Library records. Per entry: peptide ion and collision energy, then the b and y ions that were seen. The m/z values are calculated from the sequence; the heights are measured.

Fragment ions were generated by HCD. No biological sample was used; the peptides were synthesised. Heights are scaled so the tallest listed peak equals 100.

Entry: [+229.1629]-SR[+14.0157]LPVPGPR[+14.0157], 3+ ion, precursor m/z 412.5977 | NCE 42
    172.108|15 (y3 2+)
    189.135|31 (y1)
    220.634|9 (y4 2+)
    244.163|32 (b2 2+)
    270.169|5 (y5 2+)
    286.187|9 (y2)
    300.705|7 (b3 2+)
    317.202|16 (b1)
    343.209|20 (y3)
    349.232|7 (b4 2+)
    398.766|13 (b5 2+)
    440.262|100 (y4)
    447.292|6 (b6 2+)
    475.803|9 (b7 2+)
    487.319|3 (b2)
    539.330|7 (y5)
    600.403|1 (b3)
    636.383|26 (y6)
    749.467|5 (y7)
    796.524|3 (b5)

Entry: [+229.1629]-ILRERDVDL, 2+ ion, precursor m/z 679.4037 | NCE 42
    132.102|8 (y1)
    247.129|14 (y2)
    343.254|50 (b1)
    371.245|9 (b4 2+)
    449.295|54 (b5 2+)
    451.738|5 (y7 2+)
    456.338|28 (b2)
    506.809|77 (b6 2+)
    508.280|3 (y8 2+)
    556.343|37 (b7 2+)
    612.439|12 (b3)
    613.856|100 (b8 2+)
    617.325|18 (y5)
    741.482|19 (b4)
    746.368|9 (y6)
    902.469|3 (y7)

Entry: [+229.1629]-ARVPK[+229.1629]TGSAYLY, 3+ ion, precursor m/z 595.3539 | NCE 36
    182.081|29 (y1)
    229.158|5 (b2 2+)
    295.165|14 (y2)
    301.207|1 (b1)
    457.308|3 (b2)
    505.847|3 (b5 2+)
    556.377|3 (b3)
    584.882|4 (b7 2+)
    628.398|38 (b8 2+)
    663.917|100 (b9 2+)
    745.448|71 (b10 2+)
    801.990|8 (b11 2+)
    1228.677|1 (y9)
    1326.826|2 (b9)

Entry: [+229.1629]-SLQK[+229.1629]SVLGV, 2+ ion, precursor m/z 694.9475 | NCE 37
    175.108|2 (y2)
    288.192|2 (y3)
    317.202|18 (b1)
    430.286|10 (b2)
    458.305|19 (b4 2+)
    501.821|64 (b5 2+)
    536.850|6 (y8 2+)
    551.355|100 (b6 2+)
    558.345|12 (b3)
    607.897|66 (b7 2+)
    636.408|31 (b8 2+)
    831.550|7 (y6)
    915.603|3 (b4)
    959.609|5 (y7)
    1002.635|2 (b5)
    1072.693|5 (y8)
    1101.703|1 (b6)

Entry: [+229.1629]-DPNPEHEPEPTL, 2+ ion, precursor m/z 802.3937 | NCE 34
    233.150|28 (y2)
    330.202|100 (y3)
    345.197|68 (b1)
    442.250|3 (b2)
    459.245|2 (y4)
    460.227|44 (b6 2+)
    524.748|43 (b7 2+)
    556.293|51 (b3)
    573.275|12 (b8 2+)
    637.796|14 (b9 2+)
    653.346|4 (b4)
    686.323|2 (b10 2+)
    736.846|1 (b11 2+)
    782.388|44 (b5)
    822.399|1 (y7)
    919.447|16 (b6)
    1048.490|18 (b7)
    1259.590|1 (y11)
    1274.585|3 (b9)